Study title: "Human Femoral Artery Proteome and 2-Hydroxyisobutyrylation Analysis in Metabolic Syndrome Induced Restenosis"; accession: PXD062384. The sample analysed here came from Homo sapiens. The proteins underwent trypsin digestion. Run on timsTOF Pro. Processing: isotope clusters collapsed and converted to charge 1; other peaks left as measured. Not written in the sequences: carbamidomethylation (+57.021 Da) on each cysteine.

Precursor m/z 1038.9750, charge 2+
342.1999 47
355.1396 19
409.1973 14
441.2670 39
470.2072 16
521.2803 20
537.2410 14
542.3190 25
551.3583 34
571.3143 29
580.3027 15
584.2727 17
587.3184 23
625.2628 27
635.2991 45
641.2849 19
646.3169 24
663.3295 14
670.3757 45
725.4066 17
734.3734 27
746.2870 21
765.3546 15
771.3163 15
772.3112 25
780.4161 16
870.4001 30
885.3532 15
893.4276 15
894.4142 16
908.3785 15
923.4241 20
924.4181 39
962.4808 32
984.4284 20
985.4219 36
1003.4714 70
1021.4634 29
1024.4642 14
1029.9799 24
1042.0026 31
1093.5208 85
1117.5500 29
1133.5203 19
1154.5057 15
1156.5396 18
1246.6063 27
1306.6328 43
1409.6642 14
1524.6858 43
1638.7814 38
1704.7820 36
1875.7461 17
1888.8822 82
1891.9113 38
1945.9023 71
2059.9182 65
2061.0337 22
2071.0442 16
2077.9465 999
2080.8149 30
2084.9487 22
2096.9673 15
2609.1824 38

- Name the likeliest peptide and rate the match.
  MGPSPDWNVGLSAEDLCTK (almost certain)

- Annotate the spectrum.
  b4-H2O at 355.1396 | b5 at 470.2072 | y4 at 521.2803 | y6 at 765.3546 | b7 at 771.3163 | b8 at 885.3532 | y8 at 923.4241 | b9 at 984.4284 | p-H2O^2+ at 1029.9799 | y10 at 1093.5208 | y12 at 1306.6328 | y15 at 1704.7820 | y17 at 1888.8822 | y18 at 1945.9023

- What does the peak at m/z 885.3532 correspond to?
  That peak, m/z 885.3532, is b8: the first 8 residues (MGPSPDWN), charge 1+.